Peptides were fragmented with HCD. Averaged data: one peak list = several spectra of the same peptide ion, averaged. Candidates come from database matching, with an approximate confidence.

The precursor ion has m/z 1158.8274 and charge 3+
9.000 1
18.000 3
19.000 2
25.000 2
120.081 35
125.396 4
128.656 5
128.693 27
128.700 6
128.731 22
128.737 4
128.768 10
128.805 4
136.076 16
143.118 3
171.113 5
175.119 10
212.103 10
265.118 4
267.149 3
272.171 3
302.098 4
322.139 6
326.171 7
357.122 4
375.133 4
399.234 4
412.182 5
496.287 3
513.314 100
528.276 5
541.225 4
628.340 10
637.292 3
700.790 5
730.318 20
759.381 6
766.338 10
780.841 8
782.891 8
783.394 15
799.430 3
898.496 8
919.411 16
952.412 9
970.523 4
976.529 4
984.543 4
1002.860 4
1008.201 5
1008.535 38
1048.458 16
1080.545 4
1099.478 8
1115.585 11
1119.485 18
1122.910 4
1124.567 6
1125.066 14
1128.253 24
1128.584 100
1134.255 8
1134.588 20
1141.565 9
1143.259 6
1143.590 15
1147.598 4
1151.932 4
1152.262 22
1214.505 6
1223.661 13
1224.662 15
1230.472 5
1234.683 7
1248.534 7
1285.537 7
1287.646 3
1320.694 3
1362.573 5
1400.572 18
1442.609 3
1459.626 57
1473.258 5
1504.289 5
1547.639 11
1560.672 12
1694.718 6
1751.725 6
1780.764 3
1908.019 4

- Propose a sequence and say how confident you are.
  GIVDDHEWFDADFFGYTPNEAEC[+57.0215]MDPQIR
Assignment confidence: confident

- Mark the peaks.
  * 120.081 = Imm-F
* 136.076 = Imm-Y
* 143.118 = a2
* 171.113 = b2
* 175.119 = y1
* 212.103 = int. PN
* 265.118 = int. YT
* 302.098 = int. DAD
* 322.139 = int. GYT
* 399.234 = y3-NH3
* 412.182 = int. PNEA
* 496.287 = y4-NH3
* 513.314 = y4
* 541.225 = int. PNEAE
* 628.340 = y5
* 637.292 = b6
* 700.790 = b12 2+
* 730.318 = y12 2+
* 759.381 = y6
* 766.338 = b7
* 780.841 = y13 2+
* 919.411 = y7
* 952.412 = b8
* 1048.458 = y8
* 1099.478 = b9
* 1119.485 = y9
* 1214.505 = b10
* 1248.534 = y10
* 1285.537 = b11
* 1362.573 = y11
* 1400.572 = b12
* 1442.609 = y12-NH3
* 1459.626 = y12
* 1547.639 = b13
* 1560.672 = y13
* 1694.718 = b14
* 1751.725 = b15
* 1780.764 = y15

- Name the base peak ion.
  m/z 513.314 is identified as y4, representing the last 4 residues (PQIR), charge 1+.